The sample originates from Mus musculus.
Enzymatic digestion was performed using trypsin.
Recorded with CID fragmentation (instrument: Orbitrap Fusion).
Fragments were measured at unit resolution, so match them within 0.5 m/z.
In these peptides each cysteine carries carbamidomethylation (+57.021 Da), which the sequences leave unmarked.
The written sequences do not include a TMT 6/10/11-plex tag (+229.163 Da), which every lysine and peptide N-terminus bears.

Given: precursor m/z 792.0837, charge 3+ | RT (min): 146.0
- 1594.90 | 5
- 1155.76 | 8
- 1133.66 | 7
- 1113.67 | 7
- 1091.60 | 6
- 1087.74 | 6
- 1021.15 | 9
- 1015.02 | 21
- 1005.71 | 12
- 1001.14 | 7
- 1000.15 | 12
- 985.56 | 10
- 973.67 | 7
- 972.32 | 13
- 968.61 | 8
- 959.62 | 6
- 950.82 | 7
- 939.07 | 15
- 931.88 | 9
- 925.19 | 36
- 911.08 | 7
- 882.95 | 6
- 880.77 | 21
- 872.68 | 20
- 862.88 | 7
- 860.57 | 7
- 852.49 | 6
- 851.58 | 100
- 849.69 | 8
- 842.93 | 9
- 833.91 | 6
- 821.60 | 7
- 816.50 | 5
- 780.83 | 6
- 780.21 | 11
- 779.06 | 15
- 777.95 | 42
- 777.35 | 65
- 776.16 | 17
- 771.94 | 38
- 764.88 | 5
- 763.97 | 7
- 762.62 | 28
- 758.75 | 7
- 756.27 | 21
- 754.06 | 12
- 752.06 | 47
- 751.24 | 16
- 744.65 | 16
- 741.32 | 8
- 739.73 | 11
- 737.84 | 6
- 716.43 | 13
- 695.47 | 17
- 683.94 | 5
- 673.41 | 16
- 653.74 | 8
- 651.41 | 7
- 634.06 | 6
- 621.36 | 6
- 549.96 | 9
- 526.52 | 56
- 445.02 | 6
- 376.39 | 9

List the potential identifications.
#1 FANSLSGVQQQLQAFSTYR - 99%

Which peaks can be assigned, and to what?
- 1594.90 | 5 y14-H2O+
- 1155.76 | 8 ?
- 1133.66 | 7 b9+
- 1113.67 | 7 y9+
- 1091.60 | 6 ?
- 1087.74 | 6 ?
- 1021.15 | 9 ?
- 1015.02 | 21 ?
- 1005.71 | 12 b8+
- 1001.14 | 7 ?
- 1000.15 | 12 ?
- 985.56 | 10 y8+
- 973.67 | 7 ?
- 972.32 | 13 ?
- 968.61 | 8 ?
- 959.62 | 6 b16-H2O++
- 950.82 | 7 ?
- 939.07 | 15 ?
- 931.88 | 9 ?
- 925.19 | 36 b15++
- 911.08 | 7 ?
- 882.95 | 6 ?
- 880.77 | 21 ?
- 872.68 | 20 y7+
- 862.88 | 7 ?
- 860.57 | 7 ?
- 852.49 | 6 ?
- 851.58 | 100 b14++
- 849.69 | 8 b6+
- 842.93 | 9 b14-H2O++
- 833.91 | 6 ?
- 821.60 | 7 ?
- 816.50 | 5 ?
- 780.83 | 6 ?
- 780.21 | 11 ?
- 779.06 | 15 ?
- 777.95 | 42 ?
- 777.35 | 65 ?
- 776.16 | 17 ?
- 771.94 | 38 ?
- 764.88 | 5 ?
- 763.97 | 7 ?
- 762.62 | 28 b5+
- 758.75 | 7 ?
- 756.27 | 21 ?
- 754.06 | 12 ?
- 752.06 | 47 b12++
- 751.24 | 16 ?
- 744.65 | 16 y6+
- 741.32 | 8 ?
- 739.73 | 11 ?
- 737.84 | 6 ?
- 716.43 | 13 ?
- 695.47 | 17 b11++
- 683.94 | 5 ?
- 673.41 | 16 y5+
- 653.74 | 8 ?
- 651.41 | 7 ?
- 634.06 | 6 ?
- 621.36 | 6 ?
- 549.96 | 9 ?
- 526.52 | 56 y4+
- 445.02 | 6 ?
- 376.39 | 9 ?

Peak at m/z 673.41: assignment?
The ion observed at m/z 673.41 is y5+. It represents the last 5 residues (FSTYR), charge 1+.

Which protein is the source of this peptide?
Spectrin beta chain, erythrocytic (Sptb, P15508), residues 330 to 348.

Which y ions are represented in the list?
y4, y5, y6, y7, y8 and y9.